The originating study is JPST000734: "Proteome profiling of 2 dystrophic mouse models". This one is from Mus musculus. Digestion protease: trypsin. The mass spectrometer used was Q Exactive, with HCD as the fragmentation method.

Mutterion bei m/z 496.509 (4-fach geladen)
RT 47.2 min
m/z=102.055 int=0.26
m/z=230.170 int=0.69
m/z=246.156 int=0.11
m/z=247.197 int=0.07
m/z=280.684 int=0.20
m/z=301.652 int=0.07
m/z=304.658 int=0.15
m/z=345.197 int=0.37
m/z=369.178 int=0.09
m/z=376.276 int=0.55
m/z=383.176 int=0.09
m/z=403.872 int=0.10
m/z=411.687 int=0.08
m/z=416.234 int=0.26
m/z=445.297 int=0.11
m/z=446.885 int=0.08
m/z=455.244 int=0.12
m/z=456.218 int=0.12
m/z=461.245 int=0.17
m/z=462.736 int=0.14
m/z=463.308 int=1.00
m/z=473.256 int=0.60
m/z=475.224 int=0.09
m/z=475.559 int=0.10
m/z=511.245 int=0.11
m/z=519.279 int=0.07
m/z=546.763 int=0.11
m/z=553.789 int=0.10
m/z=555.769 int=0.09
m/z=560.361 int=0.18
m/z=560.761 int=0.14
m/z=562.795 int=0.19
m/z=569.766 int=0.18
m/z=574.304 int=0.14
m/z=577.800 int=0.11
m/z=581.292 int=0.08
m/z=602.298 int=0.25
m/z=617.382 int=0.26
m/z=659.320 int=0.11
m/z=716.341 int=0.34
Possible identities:
#1 [+229.1629]-DAGEGGLSLAVEGPSK[+229.1629] + a calcium ion in place of two protons (+37.947 Da) (site open) - good, 90%
Species: Mus musculus | Measured neutral mass: 1982.007 Da
Interpreted peaks: 102.055 (Imm-E), 230.170 (intact tag), 280.684 (y3(2+)), 345.197 (b1), 376.276 (y1), 416.234 (b2), 445.297 (y2-H2O), 455.244 (b3-H2O), 463.308 (y2), 473.256 (b3), 560.361 (y3), 574.304 (a4), 577.800 (y9(2+)), 602.298 (b4), 617.382 (y4), 659.320 (b5), 716.341 (b6)